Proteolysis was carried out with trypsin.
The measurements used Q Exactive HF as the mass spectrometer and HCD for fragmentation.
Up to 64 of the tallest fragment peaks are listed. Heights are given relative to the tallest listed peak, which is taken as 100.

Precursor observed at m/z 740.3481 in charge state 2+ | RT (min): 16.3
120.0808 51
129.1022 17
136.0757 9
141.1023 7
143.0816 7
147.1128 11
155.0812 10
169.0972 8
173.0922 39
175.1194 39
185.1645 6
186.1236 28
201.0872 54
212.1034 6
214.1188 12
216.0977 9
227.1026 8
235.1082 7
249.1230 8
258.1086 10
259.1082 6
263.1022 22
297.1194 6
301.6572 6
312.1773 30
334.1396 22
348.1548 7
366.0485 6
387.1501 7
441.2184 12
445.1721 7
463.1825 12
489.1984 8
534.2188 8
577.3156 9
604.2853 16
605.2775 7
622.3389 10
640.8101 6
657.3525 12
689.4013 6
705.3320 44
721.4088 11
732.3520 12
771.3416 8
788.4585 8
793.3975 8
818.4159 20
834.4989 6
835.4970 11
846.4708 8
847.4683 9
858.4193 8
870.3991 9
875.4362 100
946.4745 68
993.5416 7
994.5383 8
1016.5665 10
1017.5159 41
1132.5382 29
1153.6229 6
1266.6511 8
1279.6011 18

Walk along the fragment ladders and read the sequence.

Converting the precursor at m/z 740.3481 (2+) to neutral mass gives 1478.682 Da.

With water plus a proton (19.018) as the starting point, the y ladder from the C-terminus reads:
y1 175.1194: +156.1016 = R
y2 312.1773: +137.0579 = H
y3 441.2184: +129.0411 = E
y4 604.2853: +163.0669 = Y
y5 705.3320: +101.0467 = T
y6 818.4159: +113.0839 = L/I
y7 875.4362: +57.0203 = G
y8 946.4745: +71.0383 = A
y9 1017.5159: +71.0414 = A
y10 1132.5382: +115.0223 = D
y11 1279.6011: +147.0629 = F
Subtracting the last y ion from MH+: 200.09 = possibly A + E

b fragments, read from the N-terminus, starting with one proton (1.007):
b2 201.0872: +200.0799 = possibly A + E, or C + P
b3 348.1548: +147.0676 = F
b4 463.1825: +115.0277 = D
b5 534.2188: +71.0363 = A

Sequence with mass gaps: (200.0799 Da)FDAAGLTYEHR. I and L are not distinguished.

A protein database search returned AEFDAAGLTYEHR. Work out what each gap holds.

AE accounts for the 200.0799 gap (calc. 200.080).
The peptide's calculated mass is 1478.679 Da.

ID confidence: 0.99
Peak assignments:
875.4362 → y7
946.4745 → y8
201.0872 → b2
120.0808 → imm. F
705.3320 → y5
1017.5159 → y9
173.0922 → a2
175.1194 → y1
312.1773 → y2
1132.5382 → y10
263.1022 → internal-FD
334.1396 → internal-FDA
818.4159 → y6
1279.6011 → y11
604.2853 → y4
463.1825 → b4
441.2184 → y3
258.1086 → internal-DAA
136.0757 → imm. Y
858.4193 → y7-17
534.2188 → b5
445.1721 → b4-18
235.1082 → internal-FD-28
143.0816 → internal-AA
348.1548 → b3